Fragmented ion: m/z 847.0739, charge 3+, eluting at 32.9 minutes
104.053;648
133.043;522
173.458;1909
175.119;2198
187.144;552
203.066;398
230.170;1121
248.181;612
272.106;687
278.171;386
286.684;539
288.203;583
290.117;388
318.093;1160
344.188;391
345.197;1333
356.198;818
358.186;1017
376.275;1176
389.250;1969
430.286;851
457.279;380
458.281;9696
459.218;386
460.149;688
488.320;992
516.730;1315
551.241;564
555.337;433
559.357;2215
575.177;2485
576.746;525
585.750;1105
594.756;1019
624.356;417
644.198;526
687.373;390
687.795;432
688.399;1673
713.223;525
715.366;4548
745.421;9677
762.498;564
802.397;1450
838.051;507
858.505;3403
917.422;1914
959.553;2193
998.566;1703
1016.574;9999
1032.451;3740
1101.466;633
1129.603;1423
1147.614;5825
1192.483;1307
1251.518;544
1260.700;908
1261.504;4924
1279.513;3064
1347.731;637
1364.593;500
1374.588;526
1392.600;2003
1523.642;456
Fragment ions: imm(M) 104.05; imm(C(cam)) 133.04; y1 175.12; internal SD 203.07; intact tag 230.17; internal MGT-H2O 272.11; y2 288.20; internal MGT 290.12; internal SDD 318.09; b1 345.20; y3 389.25; a2 430.29; b2 458.28; internal PC(cam)SD 460.15; y4 488.32; b3 555.34; y5 559.36; internal PC(cam)SDD 575.18; a4 687.37; y6 688.40; b4 715.37; y7 745.42; b5 802.40; y8 858.51; b6 917.42; y9 959.55; y10-H2O 998.57; y10 1016.57; b7 1032.45; y11-H2O 1129.60; y11 1147.61; b8 1192.48; a9 1251.52; y12 1260.70; b9-H2O 1261.50; b9 1279.51; y13 1347.73; b10-H2O 1374.59; b10 1392.60; b11 1523.64
Matches: {"(tmt)-DIPC(cam)SDDC(cam)SLMGTLGEAVTIR": "99%"}
Modifications: a TMT 6/10/11-plex tag on the N-terminus, carbamidomethylation on C4 and carbamidomethylation on C8; Error: +1.2 ppm; Bonds covered: 20 of 20; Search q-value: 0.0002; Organism: Homo sapiens; Precursor neutral mass: 2538.200 Da; Residues the ladder does not order: none

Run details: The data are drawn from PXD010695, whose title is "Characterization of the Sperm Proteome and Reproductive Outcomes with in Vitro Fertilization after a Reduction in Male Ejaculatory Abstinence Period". Derived from Homo sapiens. Sample details: material: sperm from semen; clinical group: normal. Proteolysis: trypsin. Spectra were recorded on Orbitrap Fusion using HCD fragmentation.